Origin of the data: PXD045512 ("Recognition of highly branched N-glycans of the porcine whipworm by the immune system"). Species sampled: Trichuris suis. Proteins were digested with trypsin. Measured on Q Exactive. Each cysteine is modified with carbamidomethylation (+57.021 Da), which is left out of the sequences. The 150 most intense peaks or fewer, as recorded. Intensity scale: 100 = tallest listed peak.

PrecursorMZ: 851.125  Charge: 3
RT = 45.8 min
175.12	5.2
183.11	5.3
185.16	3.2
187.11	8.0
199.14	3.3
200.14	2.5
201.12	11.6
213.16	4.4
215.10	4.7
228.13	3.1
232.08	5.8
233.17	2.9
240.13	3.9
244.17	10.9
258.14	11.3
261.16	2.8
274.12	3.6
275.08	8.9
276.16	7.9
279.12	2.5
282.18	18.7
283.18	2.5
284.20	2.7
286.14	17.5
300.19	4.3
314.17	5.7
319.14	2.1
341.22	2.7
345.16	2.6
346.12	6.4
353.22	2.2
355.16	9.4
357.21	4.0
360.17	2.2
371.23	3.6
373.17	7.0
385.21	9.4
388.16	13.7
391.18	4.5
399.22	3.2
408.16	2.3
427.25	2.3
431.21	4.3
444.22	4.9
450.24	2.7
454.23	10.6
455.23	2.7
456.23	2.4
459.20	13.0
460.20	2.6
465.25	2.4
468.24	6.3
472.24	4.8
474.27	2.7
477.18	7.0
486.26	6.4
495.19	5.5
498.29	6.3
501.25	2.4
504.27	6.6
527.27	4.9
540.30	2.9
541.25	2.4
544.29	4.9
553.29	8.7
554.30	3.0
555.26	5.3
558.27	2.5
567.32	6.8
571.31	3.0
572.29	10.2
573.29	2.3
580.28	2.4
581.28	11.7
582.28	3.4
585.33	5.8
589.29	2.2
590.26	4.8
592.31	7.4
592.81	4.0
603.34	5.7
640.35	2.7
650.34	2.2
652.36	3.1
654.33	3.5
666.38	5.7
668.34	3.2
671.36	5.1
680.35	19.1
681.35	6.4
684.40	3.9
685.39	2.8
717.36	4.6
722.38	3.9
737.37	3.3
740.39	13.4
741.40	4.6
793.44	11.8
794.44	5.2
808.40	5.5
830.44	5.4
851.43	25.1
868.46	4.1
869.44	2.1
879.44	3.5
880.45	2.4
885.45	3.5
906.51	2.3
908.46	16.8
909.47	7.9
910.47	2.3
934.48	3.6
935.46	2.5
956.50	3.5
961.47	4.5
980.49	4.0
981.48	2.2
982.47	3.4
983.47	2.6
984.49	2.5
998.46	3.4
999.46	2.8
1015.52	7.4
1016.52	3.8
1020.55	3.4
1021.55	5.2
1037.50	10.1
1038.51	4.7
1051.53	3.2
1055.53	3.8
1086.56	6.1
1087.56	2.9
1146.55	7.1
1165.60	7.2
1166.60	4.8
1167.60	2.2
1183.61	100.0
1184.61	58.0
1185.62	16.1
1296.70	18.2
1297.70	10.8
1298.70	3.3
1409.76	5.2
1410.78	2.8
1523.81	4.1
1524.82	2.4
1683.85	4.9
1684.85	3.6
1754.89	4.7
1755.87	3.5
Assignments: 276.16 (y(2) +EK), 391.18 (y(3) +D), 504.27 (y(4) +L), 603.34 (y(5) +V), 740.39 (y(6) +H), 868.46 (y(7) +Q), 1015.52 (y(8) +F), 1086.56 (y(9) +A), 1183.61 (y(10) +P), 592.31 (y(10)^2), 1296.70 (y(11) +L), 1409.76 (y(12) +L), 1523.81 (y(13) +N), 1683.85 (y(14) +C), 1754.89 (y(15) +A), 934.48 (y(16)^2 +L), 201.12 (b(2) +LS), 300.19 (b(3) +V), 371.23 (b(4) +A), 486.26 (b(5) +D), 585.33 (b(6) +V), 684.40 (b(7) +V), 258.14 (y(2)-H2O), 373.17 (y(3)-H2O), 722.38 (y(6)-H2O), 1165.60 (y(10)-H2O), 869.44 (y(15)-NH3^2), 183.11 (b(2)-H2O), 282.18 (b(3)-H2O), 353.22 (b(4)-H2O), 468.24 (b(5)-H2O), 567.32 (b(6)-H2O), 666.38 (b(7)-H2O), 185.16 (int(VL-CO)), 187.11 (int(SV)), 199.14 (int(VV)), 200.14 (int(NL-CO)), 213.16 (int(VL)), 215.10 (int(DV)), 228.13 (int(NL)), 232.08 (int(AC)), 275.08 (int(CN)), 284.20 (int(VLA)), 286.14 (int(VAD)), 314.17 (int(DVV)), 341.22 (int(NLL)), 345.16 (int(LAC)), 346.12 (int(ACN)), 385.21 (int(VADV)), 388.16 (int(CNL)), 427.25 (int(DVVL)), 444.22 (int(PAFQ)), 459.20 (int(LACN)), 465.25 (int(HVLD)), 501.25 (int(CNLL)), 581.28 (int(PAFQH)), 680.35 (int(PAFQHV)), 283.18 (b(3)-H2O M+1), 582.28 (int(PAFQH) M+1), 592.81 (y(10)^2 M+1), 681.35 (int(PAFQHV) M+1), 741.40 (y(6) M+1), 1016.52 (y(8) M+1), 1087.56 (y(9) M+1), 1166.60 (y(10)-H2O M+1), 1167.60 (y(10)-H2O M+2), 1184.61 (y(10) M+1), 1185.62 (y(10) M+2), 1297.70 (y(11) M+1), 1298.70 (y(11) M+2), 1524.82 (y(13) M+1), 1684.85 (y(14) M+1)
Interpretation: LSVADVVLACNLLPAFQHVLDEK
Estimated confidence: very high
Runners-up: none found
PTMs: only the fixed ones; Formula: C115H187N29O34S; Backbone bonds with an ion: 20 of 22; Measured neutral mass: 2550.353 Da; Order taken from the database: L1-S2, E22-K23